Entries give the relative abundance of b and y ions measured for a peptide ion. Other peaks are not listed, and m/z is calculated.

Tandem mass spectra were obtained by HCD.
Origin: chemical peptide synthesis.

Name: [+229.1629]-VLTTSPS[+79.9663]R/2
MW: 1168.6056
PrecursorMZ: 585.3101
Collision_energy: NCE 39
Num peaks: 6
175.119 85 y1
329.239 100 b1
442.323 61 b2
543.370 53 b3
644.418 62 b4
731.450 78 b5

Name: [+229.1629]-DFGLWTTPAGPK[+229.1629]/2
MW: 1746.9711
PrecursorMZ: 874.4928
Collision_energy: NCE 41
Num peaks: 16
345.197 84 b1
376.276 24 y1
473.328 58 y2
492.266 33 b2
530.350 67 y3
549.287 100 b3
601.387 19 y4
662.371 77 b4
698.440 75 y5
799.488 11 y6
848.450 25 b5
900.535 7 y7
949.498 12 b6
1050.546 6 b7
1086.615 4 y8
1218.636 1 b9

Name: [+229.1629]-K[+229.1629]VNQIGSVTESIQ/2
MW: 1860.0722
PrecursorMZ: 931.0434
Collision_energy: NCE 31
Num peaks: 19
147.076 6 y1
260.160 5 y2
549.855 12 b6^2
587.428 5 b1
593.371 31 b7^2
642.906 38 b8^2
686.497 5 b2
693.429 31 b9^2
757.951 67 b10^2
800.539 3 b3
801.467 100 b11^2
858.009 26 b12^2
928.598 7 b4
1041.682 10 b5
1098.703 4 b6
1185.736 6 b7
1284.804 9 b8
1385.852 3 b9
1514.894 4 b10

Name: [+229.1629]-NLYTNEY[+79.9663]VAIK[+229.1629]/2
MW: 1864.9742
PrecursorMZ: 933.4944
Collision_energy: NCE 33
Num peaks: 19
344.213 49 b1
376.276 100 y1
457.297 55 b2
489.360 30 y2
560.397 32 y3
620.361 46 b3
659.465 11 y4
721.408 16 b4
835.451 12 b5
902.495 11 y5
964.494 13 b6
1145.581 10 y7
1207.523 10 b7
1246.628 15 y8
1306.592 7 b8
1377.629 9 b9
1409.692 10 y9
1490.713 8 b10
1522.776 4 y10

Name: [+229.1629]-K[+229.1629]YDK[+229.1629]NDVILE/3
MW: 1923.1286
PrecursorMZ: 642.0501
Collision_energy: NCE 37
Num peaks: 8
148.060 11 y1
261.145 14 y2
294.218 3 b1^2
433.263 24 b3^2
726.427 100 b6^2
775.961 35 b7^2
832.503 14 b8^2
865.518 5 b3

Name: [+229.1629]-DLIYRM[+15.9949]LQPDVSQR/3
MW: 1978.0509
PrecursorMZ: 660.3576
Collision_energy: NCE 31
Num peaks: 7
175.119 43 y1
345.197 14 b1
445.768 14 b5^2
489.278 100 y4
571.365 29 b3
701.358 71 y6
745.897 71 b10^2